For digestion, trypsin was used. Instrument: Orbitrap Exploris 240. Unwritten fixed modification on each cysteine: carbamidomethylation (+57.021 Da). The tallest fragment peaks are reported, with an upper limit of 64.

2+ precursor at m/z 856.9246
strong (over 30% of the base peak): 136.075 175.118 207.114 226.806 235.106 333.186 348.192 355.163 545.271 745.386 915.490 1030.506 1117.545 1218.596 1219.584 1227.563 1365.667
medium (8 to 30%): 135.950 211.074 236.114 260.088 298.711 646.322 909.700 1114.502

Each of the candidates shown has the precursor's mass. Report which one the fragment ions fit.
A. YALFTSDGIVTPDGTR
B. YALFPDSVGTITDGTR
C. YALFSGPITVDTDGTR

A, namely YALFTSDGIVTPDGTR.

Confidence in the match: confident, 99%
Assignments:
- imm(Y), 136.075
- y1, 175.118
- a2, 207.114
- b2, 235.106
- int(SDG), 260.088
- y3, 333.186
- b3, 348.192
- y5, 545.271
- y6, 646.322
- y7, 745.386
- y9, 915.490
- y10, 1030.506
- y11, 1117.545
- y12, 1218.596
- y13, 1365.667